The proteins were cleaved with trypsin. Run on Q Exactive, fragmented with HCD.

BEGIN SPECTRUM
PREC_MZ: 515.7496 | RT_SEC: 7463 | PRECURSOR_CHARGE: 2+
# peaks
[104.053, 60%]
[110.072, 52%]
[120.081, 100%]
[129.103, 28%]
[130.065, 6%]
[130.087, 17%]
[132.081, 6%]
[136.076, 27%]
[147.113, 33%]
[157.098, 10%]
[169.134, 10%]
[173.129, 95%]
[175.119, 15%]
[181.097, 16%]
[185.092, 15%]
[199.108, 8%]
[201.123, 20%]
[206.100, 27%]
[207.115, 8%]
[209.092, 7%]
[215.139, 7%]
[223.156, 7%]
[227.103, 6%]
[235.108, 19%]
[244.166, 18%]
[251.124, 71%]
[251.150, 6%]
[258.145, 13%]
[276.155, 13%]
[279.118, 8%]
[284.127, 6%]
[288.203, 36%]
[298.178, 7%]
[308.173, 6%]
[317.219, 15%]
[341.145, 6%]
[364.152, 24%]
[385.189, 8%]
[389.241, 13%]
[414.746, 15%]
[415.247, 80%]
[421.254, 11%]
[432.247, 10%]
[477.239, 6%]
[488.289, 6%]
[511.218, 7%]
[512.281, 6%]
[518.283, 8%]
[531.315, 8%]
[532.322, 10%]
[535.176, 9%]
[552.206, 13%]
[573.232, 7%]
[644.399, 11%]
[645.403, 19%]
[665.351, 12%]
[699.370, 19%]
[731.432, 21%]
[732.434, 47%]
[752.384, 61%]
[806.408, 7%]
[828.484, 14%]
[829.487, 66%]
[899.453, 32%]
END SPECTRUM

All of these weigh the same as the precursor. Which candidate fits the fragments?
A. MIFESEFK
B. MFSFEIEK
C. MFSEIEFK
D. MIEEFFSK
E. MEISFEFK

It is B, MFSFEIEK.

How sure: confident, 99%
Fragment assignments: {"immonium F": 120.081, "a2+": 251.124, "y6+": 752.384, "immonium M": 104.053, "y1+": 147.113, "y7+": 899.453, "y1-H2O+": 129.103, "int SFE": 364.152, "y1-NH3+": 130.087, "y3+": 389.241, "y2-H2O+": 258.145, "y2+": 276.155, "y5+": 665.351, "b2+": 279.118, "y4+": 518.283, "int FSFE": 511.218, "int SFEI": 477.239}